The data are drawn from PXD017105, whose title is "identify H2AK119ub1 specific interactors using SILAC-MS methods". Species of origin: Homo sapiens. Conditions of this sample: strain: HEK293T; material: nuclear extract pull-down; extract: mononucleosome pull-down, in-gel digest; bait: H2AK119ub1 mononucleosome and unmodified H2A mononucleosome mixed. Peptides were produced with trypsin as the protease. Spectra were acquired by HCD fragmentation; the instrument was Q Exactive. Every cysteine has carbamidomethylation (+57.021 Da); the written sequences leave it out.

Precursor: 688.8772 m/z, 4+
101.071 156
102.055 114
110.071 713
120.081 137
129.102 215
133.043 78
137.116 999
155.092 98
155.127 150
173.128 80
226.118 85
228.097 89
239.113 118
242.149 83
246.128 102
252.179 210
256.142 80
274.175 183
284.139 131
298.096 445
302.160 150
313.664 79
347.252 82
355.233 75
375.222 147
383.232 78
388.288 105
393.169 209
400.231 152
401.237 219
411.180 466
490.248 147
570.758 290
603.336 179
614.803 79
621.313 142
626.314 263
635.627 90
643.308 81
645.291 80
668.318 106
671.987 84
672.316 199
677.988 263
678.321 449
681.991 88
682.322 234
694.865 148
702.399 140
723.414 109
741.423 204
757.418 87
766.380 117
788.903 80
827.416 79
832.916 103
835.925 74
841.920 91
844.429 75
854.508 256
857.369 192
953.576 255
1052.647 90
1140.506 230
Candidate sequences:
1. HCIPLK[+8.0142]PSNELTNSTVVIDTHK[+8.0142]PK[+8.0142] (90%)
Mods: a heavy SILAC label on K6, a heavy SILAC label on K22 and a heavy SILAC label on K24 | Error: -0.2 ppm | Intensity explained: 47% | Cleavages seen: 11 of 23 | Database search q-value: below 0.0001 | Species: Homo sapiens | Residues the ladder does not order: H1-C2, P4-L5, P7-T15, D19-H21
Labelled peaks: 155.127: y1 +K[+8.0142] | 252.179: y2 +P | 388.288: y3 +K[+8.0142] | 741.423: y6 +DTH | 854.508: y7 +I | 953.576: y8 +V | 1052.647: y9 +V | 298.096: b2 +HC | 411.180: b3 +I | 621.313: b5 +PL | 757.418: b6 +K[+8.0142] | 137.116: y1-H2O | 723.414: y6-H2O | 393.169: b3-H2O | 302.160: b5-H2O²⁺ | 841.920: b15-H2O²⁺ | 347.252: int. PLK[+8.0142] | 375.222: int. THK[+8.0142] | 490.248: int. DTHK[+8.0142] | 102.055: E immonium | 110.071: H immonium | 133.043: C(cam) immonium